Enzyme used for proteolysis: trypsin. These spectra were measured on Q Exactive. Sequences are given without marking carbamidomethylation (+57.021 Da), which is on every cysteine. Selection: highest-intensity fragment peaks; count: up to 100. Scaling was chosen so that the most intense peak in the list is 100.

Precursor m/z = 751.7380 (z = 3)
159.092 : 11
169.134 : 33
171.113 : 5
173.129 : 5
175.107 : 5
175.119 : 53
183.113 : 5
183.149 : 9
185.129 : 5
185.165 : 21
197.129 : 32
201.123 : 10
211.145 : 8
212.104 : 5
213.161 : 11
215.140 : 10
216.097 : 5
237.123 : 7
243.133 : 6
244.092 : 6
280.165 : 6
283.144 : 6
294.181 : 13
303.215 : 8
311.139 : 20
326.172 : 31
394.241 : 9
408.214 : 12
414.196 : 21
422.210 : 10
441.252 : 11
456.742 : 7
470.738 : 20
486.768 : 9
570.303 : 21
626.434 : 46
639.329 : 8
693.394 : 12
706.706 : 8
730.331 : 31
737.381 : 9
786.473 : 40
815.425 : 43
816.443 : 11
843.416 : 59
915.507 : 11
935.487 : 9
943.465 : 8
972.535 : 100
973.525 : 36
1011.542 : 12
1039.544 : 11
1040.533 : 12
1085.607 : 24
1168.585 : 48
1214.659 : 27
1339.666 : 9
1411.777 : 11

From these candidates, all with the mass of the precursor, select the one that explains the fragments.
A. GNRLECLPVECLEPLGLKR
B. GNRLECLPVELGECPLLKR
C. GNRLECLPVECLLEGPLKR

B
Matched b and y ion counts: 12 for A, 17 for B and 12 for C.

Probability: 99%
Peaks accounted for: {"y1": 175.119, "y2": 303.215, "y5": 626.434, "y6": 786.473, "y7": 915.507, "y8": 972.535, "y8++": 486.768, "y9": 1085.607, "y10": 1214.659, "b4": 441.252, "b5": 570.303, "b6": 730.331, "b7": 843.416, "b7++": 422.210, "b8++": 470.738, "b9": 1039.544, "b10": 1168.585, "a7": 815.425, "a9": 1011.542, "internal PV-CO": 169.134, "internal LG": 171.113, "internal LP-CO": 183.149, "internal PV": 197.129, "internal LP": 211.145, "internal LE-CO": 215.140, "internal LE": 243.133, "internal PVE": 326.172}